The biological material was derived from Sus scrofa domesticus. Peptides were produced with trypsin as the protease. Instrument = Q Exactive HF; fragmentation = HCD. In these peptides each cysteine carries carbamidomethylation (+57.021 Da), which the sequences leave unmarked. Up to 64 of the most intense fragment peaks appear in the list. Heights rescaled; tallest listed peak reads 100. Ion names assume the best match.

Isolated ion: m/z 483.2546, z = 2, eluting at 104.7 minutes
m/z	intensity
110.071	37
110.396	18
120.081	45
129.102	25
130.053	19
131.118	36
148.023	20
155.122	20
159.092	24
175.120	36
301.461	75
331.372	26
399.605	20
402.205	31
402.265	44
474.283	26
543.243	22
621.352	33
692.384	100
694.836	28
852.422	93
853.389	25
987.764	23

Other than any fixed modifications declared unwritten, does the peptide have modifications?
Negative.

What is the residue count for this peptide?
7 residues long.

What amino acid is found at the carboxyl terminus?
Arginine, i.e. R.

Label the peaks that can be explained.
y1: 175.120
y3: 474.283
y4: 621.352
y5: 692.384
y6: 852.422
immonium F: 120.081
immonium W: 159.092

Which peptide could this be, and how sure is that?
ICAFLWR (confidence 0.99)

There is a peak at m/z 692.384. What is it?
m/z 692.384 is labelled y5, which refers to the last 5 residues (AFLWR), charge 1+.

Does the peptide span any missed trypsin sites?
None were missed.